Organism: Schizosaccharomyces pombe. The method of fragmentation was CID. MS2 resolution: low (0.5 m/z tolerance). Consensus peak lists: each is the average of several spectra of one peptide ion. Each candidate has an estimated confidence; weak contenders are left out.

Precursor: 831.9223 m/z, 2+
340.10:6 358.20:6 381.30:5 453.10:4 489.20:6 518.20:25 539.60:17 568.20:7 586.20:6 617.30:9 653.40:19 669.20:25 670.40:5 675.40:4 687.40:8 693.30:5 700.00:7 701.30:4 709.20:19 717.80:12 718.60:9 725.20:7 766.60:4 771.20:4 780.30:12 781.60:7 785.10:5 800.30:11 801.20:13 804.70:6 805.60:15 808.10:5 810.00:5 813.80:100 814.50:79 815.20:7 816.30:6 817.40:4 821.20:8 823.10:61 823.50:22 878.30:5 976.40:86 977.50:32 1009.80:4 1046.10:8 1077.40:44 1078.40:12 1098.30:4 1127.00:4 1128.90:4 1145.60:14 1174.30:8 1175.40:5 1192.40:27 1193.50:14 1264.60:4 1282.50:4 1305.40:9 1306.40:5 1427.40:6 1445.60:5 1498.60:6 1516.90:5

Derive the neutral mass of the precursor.
1661.830 Da; that is (m/z − 1.00728) times 2.

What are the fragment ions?
b3-H2O = 340.10, b3 = 358.20, y3 = 381.30, b4-H2O = 453.10, y4 = 518.20, y9^2 = 539.60, b5-H2O = 568.20, b5 = 586.20, y5 = 617.30, y11^2 = 653.40, b6-H2O = 669.20, b6 = 687.40, y12^2 = 717.80, y6 = 780.30, parent-H2O^2 = 823.10, y8 = 976.40, y8 iso1 = 977.50, y9 = 1077.40, y9 iso1 = 1078.40, b10 = 1145.60, y10 = 1192.40, y10 iso1 = 1193.50, b11-H2O = 1264.60, b11 = 1282.50, y11 = 1305.40, y11 iso1 = 1306.40, b12 = 1445.60, b13-H2O = 1498.60

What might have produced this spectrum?
EVELDTPVYVHYAK (almost certain)

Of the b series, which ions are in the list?
b3, b5, b6, b10, b11 and b12.

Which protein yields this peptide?
Signal peptidase complex subunit 3 (spc3, Q10259), residues 38 to 51.

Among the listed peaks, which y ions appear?
y3, y4, y5, y6, y8, y9, y10, y11 and y12.

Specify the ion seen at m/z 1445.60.
The peak at m/z 1445.60 is the ion b12, which here means the first 12 residues (EVELDTPVYVHY), charge 1+.